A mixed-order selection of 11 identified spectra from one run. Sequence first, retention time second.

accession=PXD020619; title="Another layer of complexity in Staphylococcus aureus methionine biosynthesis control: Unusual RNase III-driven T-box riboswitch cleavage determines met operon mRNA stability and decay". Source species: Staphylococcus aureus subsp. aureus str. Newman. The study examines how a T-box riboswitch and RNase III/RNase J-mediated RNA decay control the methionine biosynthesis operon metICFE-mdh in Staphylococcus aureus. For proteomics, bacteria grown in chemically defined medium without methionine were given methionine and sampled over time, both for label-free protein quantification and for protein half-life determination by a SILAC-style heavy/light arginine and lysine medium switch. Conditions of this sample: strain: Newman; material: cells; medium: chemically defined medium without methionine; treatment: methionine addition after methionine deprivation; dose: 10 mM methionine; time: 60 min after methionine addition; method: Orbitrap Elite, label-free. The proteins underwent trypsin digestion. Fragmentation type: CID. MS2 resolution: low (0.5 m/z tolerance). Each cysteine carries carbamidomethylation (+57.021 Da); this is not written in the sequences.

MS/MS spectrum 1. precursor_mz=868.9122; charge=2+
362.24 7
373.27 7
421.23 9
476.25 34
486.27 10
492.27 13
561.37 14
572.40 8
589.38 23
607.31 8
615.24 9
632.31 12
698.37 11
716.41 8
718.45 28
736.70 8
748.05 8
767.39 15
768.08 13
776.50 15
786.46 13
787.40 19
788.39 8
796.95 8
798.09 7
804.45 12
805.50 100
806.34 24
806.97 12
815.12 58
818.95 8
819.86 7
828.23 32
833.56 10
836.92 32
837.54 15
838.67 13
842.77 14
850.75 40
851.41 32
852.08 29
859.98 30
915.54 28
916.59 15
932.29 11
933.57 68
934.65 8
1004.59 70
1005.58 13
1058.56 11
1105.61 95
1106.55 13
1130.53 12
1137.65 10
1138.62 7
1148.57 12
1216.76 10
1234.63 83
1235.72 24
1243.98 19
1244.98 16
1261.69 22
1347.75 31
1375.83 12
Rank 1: ANGM(+15.99)IETAQSEINSQK
Assignment confidence: 0.99
Annotated peaks: 373.27 [b4-NH3], 476.25 [y4], 486.27 [b5-NH3], 572.40 [y5-NH3], 589.38 [y5], 615.24 [b6-NH3], 632.31 [b6], 716.41 [b7-NH3], 718.45 [y6], 748.05 [y13^2], 776.50 [y14^2 or a8], 786.46 [b8-H2O], 787.40 [b8-NH3 or y7-H2O], 804.45 [b8], 805.50 [y7], 806.34 [y7 13C], 833.56 [y15^2], 859.98 [p-H2O^2], 915.54 [y8-H2O or b9-NH3], 933.57 [y8], 934.65 [y8 13C], 1004.59 [y9], 1005.58 [y9 13C], 1105.61 [y10], 1106.55 [y10 13C], 1130.53 [b11-H2O], 1148.57 [b11], 1234.63 [y11], 1235.72 [y11 13C], 1261.69 [b12], 1347.75 [y12], 1375.83 [b13]
Eluted at 35.4 min

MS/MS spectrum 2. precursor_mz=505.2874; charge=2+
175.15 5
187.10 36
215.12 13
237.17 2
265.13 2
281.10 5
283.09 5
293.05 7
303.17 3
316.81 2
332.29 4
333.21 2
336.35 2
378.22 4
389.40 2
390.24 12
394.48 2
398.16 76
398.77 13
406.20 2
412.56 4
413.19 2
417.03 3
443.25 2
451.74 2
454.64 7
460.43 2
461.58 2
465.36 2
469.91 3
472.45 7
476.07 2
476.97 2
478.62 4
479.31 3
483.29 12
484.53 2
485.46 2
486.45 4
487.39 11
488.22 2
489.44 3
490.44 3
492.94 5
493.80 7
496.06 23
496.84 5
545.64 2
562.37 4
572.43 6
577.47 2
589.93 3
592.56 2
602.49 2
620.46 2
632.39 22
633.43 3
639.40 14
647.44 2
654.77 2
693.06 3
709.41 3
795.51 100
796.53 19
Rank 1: TIYEISKR
Assignment confidence: 0.99
Annotated peaks: 175.15 [y1], 187.10 [a2], 215.12 [b2], 303.17 [y2], 378.22 [b3], 390.24 [y3], 398.16 [y6^2], 479.31 [a4], 496.06 [p-H2O^2], 620.46 [b5], 632.39 [y5], 633.43 [y5 13C], 795.51 [y6], 796.53 [y6 13C]
Eluted at 22.1 min

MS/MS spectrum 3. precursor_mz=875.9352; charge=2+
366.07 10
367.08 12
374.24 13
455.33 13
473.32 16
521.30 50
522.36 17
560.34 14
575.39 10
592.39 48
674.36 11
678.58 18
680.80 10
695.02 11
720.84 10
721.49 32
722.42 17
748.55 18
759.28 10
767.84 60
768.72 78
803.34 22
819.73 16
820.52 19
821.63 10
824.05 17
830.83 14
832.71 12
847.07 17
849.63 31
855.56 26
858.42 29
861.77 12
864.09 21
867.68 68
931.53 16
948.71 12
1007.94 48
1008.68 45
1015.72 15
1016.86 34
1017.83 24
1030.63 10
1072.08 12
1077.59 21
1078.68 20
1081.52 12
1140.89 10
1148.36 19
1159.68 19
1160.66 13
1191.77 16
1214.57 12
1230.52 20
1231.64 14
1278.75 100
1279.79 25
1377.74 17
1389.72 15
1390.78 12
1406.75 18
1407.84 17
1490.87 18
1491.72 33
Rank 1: SEKQSNEQVEAFLNK
Assignment confidence: 0.99
Annotated peaks: 374.24 [y3], 455.33 [b4-H2O], 473.32 [b4], 521.30 [y4], 522.36 [y4 13C], 560.34 [b5], 575.39 [y5-NH3], 592.39 [y5], 674.36 [b6], 721.49 [y6], 722.42 [y6 13C], 767.84 [y13^2], 803.34 [b7], 820.52 [y7], 821.63 [y7 13C], 832.71 [y14^2], 931.53 [b8], 948.71 [y8], 1030.63 [b9], 1077.59 [y9], 1159.68 [b10], 1160.66 [b10 13C], 1191.77 [y10], 1230.52 [b11], 1231.64 [b11 13C], 1278.75 [y11], 1279.79 [y11 13C], 1377.74 [b12], 1389.72 [y12-NH3], 1390.78 [y12-NH3 13C], 1406.75 [y12], 1407.84 [y12 13C], 1490.87 [b13]
Eluted at 47.6 min

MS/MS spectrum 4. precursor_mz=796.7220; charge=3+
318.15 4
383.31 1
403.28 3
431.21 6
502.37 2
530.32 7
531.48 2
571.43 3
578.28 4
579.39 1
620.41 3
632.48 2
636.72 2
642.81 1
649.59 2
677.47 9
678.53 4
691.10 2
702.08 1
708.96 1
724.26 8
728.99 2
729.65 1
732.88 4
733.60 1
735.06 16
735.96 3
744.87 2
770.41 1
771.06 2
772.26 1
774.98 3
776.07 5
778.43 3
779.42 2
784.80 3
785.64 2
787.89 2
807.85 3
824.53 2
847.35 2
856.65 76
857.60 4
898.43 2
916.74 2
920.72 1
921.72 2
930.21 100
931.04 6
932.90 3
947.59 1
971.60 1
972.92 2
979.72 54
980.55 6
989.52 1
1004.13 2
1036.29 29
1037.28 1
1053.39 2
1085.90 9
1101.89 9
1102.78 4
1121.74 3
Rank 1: FAVLVFPGSNCDRDM(+15.99)FNAAIK
Assignment confidence: 0.99
Annotated peaks: 318.15 [b3], 403.28 [a4], 431.21 [b4], 530.32 [b5], 531.48 [b5 13C], 677.47 [b6], 678.53 [b6 13C], 724.26 [y19^3], 807.85 [y14^2], 856.65 [y15^2], 930.21 [y16^2], 979.72 [y17^2], 1036.29 [y18^2], 1085.90 [y19^2]
Eluted at 104.5 min

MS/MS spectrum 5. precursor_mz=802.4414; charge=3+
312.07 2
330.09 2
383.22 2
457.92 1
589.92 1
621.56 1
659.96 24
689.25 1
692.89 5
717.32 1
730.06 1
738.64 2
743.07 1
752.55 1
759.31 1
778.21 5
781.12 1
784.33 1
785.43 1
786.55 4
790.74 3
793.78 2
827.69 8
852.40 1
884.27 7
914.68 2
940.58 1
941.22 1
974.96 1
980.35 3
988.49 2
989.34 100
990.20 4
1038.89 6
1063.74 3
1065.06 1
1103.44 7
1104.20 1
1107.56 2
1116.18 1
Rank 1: EAEVPIIVAVNKIDKPTSNPDR
Assignment confidence: 0.99
Annotated peaks: 659.96 [y18^3], 778.21 [y14^2], 786.55 [y7], 827.69 [y15^2], 884.27 [y16^2], 914.68 [y8], 980.35 [y18-H2O^2], 989.34 [y18^2], 1038.89 [y19^2], 1103.44 [y20^2]
Eluted at 86.6 min

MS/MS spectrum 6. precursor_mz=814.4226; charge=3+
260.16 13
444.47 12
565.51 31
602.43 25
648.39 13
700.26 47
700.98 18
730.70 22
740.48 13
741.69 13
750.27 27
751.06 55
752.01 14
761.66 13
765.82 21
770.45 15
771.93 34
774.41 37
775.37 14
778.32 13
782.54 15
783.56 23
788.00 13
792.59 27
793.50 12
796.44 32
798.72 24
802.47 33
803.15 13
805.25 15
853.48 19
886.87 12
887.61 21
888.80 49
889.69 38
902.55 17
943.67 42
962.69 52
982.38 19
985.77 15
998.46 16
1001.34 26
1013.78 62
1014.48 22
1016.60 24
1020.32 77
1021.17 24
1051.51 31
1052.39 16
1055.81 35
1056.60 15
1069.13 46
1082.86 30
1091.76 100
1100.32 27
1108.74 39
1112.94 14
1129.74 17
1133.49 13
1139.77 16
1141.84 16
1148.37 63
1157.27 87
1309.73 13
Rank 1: KPNTDLALENTDIELGDRGEIK
Assignment confidence: 0.99
Annotated peaks: 260.16 [y2], 444.47 [y8^2], 565.51 [y10^2], 602.43 [y5], 730.70 [y13^2], 740.48 [b7], 771.93 [y21^3], 774.41 [y7], 775.37 [y7 13C], 778.32 [b14^2], 853.48 [b8], 886.87 [y16^2], 887.61 [y8], 943.67 [y17^2], 982.38 [b9], 998.46 [b18^2 or y9-H2O], 1001.34 [y18^2], 1016.60 [y9], 1051.51 [y19^2], 1091.76 [b20^2], 1108.74 [y20^2], 1129.74 [y10], 1148.37 [b21^2], 1157.27 [y21^2]
Eluted at 73.0 min

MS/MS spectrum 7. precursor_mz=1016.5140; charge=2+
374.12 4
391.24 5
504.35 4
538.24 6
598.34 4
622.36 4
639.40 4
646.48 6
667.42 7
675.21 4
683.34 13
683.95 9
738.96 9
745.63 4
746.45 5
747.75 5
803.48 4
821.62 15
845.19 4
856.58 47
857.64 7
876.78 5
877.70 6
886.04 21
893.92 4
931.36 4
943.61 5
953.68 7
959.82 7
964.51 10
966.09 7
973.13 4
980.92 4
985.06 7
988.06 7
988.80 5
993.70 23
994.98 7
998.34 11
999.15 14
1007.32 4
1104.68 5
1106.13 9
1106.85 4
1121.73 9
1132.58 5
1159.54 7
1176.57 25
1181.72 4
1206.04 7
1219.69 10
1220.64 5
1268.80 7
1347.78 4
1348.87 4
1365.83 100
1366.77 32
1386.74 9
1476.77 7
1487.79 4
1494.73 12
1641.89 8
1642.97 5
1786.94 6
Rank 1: NFEFEPFQHPITGELVK
Assignment confidence: 0.99
Annotated peaks: 374.12 [b3-NH3], 391.24 [b3], 538.24 [b4], 639.40 [a5], 646.48 [y6], 667.42 [b5], 683.34 [y12^2], 738.96 [y13-H2O^2], 746.45 [b6-H2O], 821.62 [y14^2], 856.58 [y8], 857.64 [y8 13C], 886.04 [y15^2], 993.70 [y9], 1104.68 [y10-NH3], 1121.73 [y10], 1159.54 [b9-NH3], 1176.57 [b9], 1268.80 [y11], 1347.78 [y12-H2O], 1365.83 [y12], 1366.77 [y12 13C], 1386.74 [b11], 1476.77 [y13-H2O], 1487.79 [b12], 1494.73 [y13], 1641.89 [y14], 1642.97 [y14 13C], 1786.94 [b15]
Eluted at 104.6 min

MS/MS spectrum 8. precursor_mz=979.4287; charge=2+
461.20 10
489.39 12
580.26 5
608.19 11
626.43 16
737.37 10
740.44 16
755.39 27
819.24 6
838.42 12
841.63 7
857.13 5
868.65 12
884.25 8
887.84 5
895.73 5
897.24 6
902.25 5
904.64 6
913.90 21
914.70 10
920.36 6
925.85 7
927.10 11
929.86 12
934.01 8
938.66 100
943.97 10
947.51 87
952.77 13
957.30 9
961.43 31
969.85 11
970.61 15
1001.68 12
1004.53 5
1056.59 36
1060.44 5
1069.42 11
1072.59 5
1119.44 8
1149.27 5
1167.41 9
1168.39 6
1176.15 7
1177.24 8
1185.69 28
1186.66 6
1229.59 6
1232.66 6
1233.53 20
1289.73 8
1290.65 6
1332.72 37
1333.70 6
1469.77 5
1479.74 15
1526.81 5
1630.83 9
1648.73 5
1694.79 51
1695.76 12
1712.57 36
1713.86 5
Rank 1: EM(+15.99)SDFFESTIEHGADVK
Assignment confidence: 0.99
Annotated peaks: 461.20 [b4-H2O], 489.39 [y5], 608.19 [b5-H2O], 626.43 [y6 or b5], 737.37 [y7-H2O], 740.44 [y13^2], 755.39 [y7 or b6-H2O], 841.63 [y15^2], 857.13 [b15^2], 868.65 [y8], 884.25 [b7-H2O], 902.25 [b7], 969.85 [y9], 970.61 [p-H2O^2], 1056.59 [y10], 1072.59 [b9-H2O], 1185.69 [y11], 1186.66 [y11 13C], 1332.72 [y12], 1333.70 [y12 13C], 1469.77 [b12], 1479.74 [y13], 1526.81 [b13], 1694.79 [b15-H2O], 1695.76 [b15-H2O 13C], 1712.57 [b15]
Eluted at 87.8 min

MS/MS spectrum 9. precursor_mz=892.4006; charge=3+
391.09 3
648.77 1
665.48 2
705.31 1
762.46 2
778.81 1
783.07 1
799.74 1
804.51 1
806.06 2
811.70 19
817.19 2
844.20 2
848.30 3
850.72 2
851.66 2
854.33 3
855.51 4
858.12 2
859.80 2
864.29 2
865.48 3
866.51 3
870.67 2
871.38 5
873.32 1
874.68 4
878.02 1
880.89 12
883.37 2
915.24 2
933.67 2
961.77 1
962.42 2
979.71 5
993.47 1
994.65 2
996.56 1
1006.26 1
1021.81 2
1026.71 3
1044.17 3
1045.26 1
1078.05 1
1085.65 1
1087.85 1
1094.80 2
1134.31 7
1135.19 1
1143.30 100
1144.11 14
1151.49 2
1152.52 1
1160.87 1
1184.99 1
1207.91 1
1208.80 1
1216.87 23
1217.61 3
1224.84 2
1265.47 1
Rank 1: DQM(+15.99)PTEEEQFEAYKEVLEAMGGK
Assignment confidence: 0.99
Annotated peaks: 391.09 [b3], 811.70 [y21^3], 854.33 [y22^3], 915.24 [y16^2], 979.71 [y17^2], 1044.17 [y18^2], 1094.80 [y19^2], 1143.30 [y20^2], 1216.87 [y21^2]
Eluted at 129.0 min

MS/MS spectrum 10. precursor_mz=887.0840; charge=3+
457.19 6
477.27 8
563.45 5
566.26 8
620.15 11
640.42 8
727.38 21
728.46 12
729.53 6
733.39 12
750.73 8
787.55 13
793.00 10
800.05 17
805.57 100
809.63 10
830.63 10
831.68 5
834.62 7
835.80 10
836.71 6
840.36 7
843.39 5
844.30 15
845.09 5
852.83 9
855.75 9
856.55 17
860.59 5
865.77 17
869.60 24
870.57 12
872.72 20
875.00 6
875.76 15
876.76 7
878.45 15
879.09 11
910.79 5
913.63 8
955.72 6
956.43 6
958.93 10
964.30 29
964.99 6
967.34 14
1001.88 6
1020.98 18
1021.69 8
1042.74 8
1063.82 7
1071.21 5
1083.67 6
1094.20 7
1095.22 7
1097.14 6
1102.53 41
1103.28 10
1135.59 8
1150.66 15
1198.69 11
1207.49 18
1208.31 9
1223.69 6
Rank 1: DMPIYITNKPTDNNSDISYSTNR
Assignment confidence: 0.99
Annotated peaks: 457.19 [b4], 477.27 [y4], 620.15 [b5], 640.42 [y5], 727.38 [y6], 728.46 [y6 13C], 733.39 [b6], 809.63 [b14^2], 834.62 [b7], 840.36 [y7], 852.83 [b15^2], 856.55 [y15^2], 913.63 [y16^2], 964.30 [y17^2], 967.34 [b17^2], 1020.98 [y18^2], 1135.59 [b20^2], 1207.49 [y21^2]
Eluted at 81.0 min

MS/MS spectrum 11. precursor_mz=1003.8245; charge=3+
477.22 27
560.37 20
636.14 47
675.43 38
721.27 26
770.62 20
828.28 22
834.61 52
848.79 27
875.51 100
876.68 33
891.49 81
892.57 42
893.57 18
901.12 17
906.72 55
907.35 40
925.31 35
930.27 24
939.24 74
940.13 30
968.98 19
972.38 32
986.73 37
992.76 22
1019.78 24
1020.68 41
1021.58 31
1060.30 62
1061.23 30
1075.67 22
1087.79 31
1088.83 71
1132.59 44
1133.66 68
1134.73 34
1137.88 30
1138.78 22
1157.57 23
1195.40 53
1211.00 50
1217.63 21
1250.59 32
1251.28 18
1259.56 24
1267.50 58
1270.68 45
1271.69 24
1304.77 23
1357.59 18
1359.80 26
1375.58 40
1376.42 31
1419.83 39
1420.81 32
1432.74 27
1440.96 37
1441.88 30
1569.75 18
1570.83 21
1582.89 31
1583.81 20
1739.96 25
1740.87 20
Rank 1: YEAEQDVHNAAEIVGIHLEGPFISENK
Assignment confidence: 0.99
Annotated peaks: 477.22 [y4], 721.27 [y13^2], 770.62 [y14^2], 834.61 [y7], 891.49 [y8], 892.57 [y8 13C], 906.72 [y25^3], 930.27 [b17-H2O^2], 939.24 [b17^2], 972.38 [b8], 1019.78 [y19^2], 1020.68 [y9], 1021.58 [y9 13C], 1060.30 [b19^2], 1088.83 [b20^2], 1133.66 [y10], 1134.73 [y10 13C], 1137.88 [y21^2], 1157.57 [b10], 1195.40 [y22^2], 1211.00 [b22^2], 1259.56 [y23^2], 1267.50 [b23^2], 1270.68 [y11], 1271.69 [y11 13C], 1357.59 [b12], 1375.58 [b25^2], 1440.96 [y13], 1441.88 [y13 13C], 1569.75 [b14], 1570.83 [b14 13C], 1739.96 [b16], 1740.87 [b16 13C]
Eluted at 117.3 min